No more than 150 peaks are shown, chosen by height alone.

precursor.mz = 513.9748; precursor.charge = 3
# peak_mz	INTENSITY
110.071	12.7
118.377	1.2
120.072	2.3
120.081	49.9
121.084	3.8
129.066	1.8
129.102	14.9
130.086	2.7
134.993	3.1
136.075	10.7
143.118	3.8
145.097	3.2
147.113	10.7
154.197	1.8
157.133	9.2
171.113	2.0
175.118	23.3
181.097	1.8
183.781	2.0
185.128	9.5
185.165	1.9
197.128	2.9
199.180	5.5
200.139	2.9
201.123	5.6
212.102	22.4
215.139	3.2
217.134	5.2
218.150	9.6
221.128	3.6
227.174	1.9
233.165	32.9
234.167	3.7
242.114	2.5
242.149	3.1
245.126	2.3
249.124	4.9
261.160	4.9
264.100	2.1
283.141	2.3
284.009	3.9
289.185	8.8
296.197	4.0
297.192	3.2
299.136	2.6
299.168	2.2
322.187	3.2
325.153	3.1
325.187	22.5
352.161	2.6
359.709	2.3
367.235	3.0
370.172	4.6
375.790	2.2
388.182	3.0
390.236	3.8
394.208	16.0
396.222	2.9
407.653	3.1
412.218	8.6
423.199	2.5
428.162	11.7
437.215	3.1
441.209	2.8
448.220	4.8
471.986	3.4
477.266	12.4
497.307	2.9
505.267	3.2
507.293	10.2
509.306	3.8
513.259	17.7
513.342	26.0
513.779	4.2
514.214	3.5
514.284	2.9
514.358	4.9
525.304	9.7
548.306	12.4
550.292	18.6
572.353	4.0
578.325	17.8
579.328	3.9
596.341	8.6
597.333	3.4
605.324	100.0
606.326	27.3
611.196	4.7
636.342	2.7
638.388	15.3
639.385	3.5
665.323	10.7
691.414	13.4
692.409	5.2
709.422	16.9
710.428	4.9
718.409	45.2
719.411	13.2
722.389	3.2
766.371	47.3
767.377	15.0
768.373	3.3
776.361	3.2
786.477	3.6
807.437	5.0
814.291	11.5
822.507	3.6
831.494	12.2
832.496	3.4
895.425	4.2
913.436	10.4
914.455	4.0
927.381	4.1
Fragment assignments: y1 +K at 147.113 | y2 +A at 218.150 | y3 +A at 289.185 | y3^2 at 145.097 | y4 +T at 390.236 | y5 +S at 477.266 | y6 +A at 548.306 | y7 +G at 605.324 | y8 +I at 718.409 | y8^2 at 359.709 | y9 +I at 831.494 | b2 +IA at 185.128 | b4 +PN at 396.222 | b5 +L at 509.306 | b6 +S at 596.341 | b7 +I at 709.422 | b8 +I at 822.507 | y1-H2O at 129.102 | y1-NH3 at 130.086 | y2-H2O at 200.139 | y2-NH3 at 201.123 | b6-H2O at 578.325 | b7-H2O at 691.414 | a2 at 157.133 | int IGA at 242.149 | int APN at 283.141 | int PNL at 325.187 | int PNLS at 412.218 | int PNLSI at 525.304 | int PNLSII at 638.388 | b6-H2O iso1 at 579.328 | y7 iso1 at 606.326 | b7 iso1 at 710.428 | y8 iso1 at 719.411 | y9 iso1 at 832.496
Candidates:
- IAPNLSIIIGASTAAK (0.99)
Modified residues: none
Mass error: -0.4 ppm
Species: Homo sapiens
Neutral mass: 1538.903 Da

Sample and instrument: The analysed material came from Homo sapiens. Acquired with HCD fragmentation.